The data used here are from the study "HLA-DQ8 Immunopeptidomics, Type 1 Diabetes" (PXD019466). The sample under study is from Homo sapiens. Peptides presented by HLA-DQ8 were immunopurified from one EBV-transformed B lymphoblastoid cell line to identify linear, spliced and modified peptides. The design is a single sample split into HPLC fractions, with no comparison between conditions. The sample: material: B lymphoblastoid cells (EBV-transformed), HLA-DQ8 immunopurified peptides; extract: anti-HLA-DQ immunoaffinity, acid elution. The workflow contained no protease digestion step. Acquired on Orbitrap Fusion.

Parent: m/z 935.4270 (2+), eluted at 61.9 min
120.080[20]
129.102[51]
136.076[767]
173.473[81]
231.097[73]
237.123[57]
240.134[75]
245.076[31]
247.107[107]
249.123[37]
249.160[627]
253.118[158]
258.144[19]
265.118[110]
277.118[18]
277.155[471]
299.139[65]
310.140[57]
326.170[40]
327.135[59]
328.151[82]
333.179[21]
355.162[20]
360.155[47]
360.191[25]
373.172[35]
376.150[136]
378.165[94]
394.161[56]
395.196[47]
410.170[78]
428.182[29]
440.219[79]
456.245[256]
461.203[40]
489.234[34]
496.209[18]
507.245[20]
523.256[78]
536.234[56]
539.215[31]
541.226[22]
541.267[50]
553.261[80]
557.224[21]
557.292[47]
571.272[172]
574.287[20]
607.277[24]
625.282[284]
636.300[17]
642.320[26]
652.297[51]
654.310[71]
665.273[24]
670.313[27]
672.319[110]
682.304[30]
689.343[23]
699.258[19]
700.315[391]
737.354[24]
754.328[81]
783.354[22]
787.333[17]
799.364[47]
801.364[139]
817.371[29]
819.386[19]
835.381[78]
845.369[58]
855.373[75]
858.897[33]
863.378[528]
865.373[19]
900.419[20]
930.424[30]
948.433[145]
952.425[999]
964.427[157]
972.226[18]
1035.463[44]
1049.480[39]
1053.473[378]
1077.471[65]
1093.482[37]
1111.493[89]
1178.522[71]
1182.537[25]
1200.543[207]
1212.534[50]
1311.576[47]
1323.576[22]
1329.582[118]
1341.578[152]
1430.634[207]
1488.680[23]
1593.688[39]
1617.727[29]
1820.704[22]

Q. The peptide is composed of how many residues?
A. Number of residues: 15.

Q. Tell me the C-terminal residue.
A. Alanine, A.

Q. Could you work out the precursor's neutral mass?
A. Neutral mass = 2 × (m/z − 1.00728) = 1868.839 Da.

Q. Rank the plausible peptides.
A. LYYTEFTPTEKDEYA (99%)

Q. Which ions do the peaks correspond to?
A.
| m/z | ion |
|---|---|
| 952.425 | y8 |
| 136.076 | Imm-Y |
| 249.160 | a2 |
| 277.155 | b2 |
| 700.315 | internal PTEKDE |
| 1053.473 | y9 |
| 625.282 | y5 |
| 456.245 | internal PTEK |
| 1200.543 | y10 |
| 1430.634 | y12 |
| 571.272 | internal PTEKD |
| 253.118 | y2 |
| 376.150 | internal YTE-H2O |
| 1329.582 | y11 |
| 265.118 | internal YT |
| 247.107 | internal YT-H2O |
| 378.165 | internal TEF |
| 328.151 | internal PTE |
| 754.328 | y6 |
| 440.219 | b3 |
| 410.170 | internal YYT-H2O |
| 523.256 | b4-H2O |
| 240.134 | internal EK-H2O |
| 855.373 | y7 |
| 231.097 | internal TE |
| 299.139 | internal YY-CO |
| 327.135 | internal YY |
| 237.123 | internal YT-CO |
| 310.140 | internal PTE-H2O |
| 394.161 | internal YTE |
| 536.234 | internal KDEY |
| 652.297 | b5-H2O |
| 541.267 | b4 |
| 360.155 | internal TEF-H2O |
| 1311.576 | y11-H2O |
| 799.364 | b6-H2O |
| 1035.463 | y9-H2O |
| 1593.688 | y13 |
| 249.123 | internal FT |
| 373.172 | internal EKD |
| 245.076 | internal DE |
| 428.182 | internal YYT |
| 1617.727 | b13 |
| 817.371 | b6 |
| 670.313 | b5 |
| 1182.537 | y10-H2O |
| 607.277 | y5-H2O |
| 1488.680 | b12 |
| 541.226 | internal YTEF |
| 557.224 | internal YYTE |
| 900.419 | b7-H2O |
| 120.080 | Imm-F |
| 355.162 | internal EKD-H2O |
| 258.144 | internal EK |
| 277.118 | internal EF |

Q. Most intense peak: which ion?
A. m/z 952.425 is assigned as y8, that is, the last 8 residues (PTEKDEYA), charge 1+.

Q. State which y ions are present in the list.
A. y2, y5, y6, y7, y8, y9, y10, y11, y12 and y13.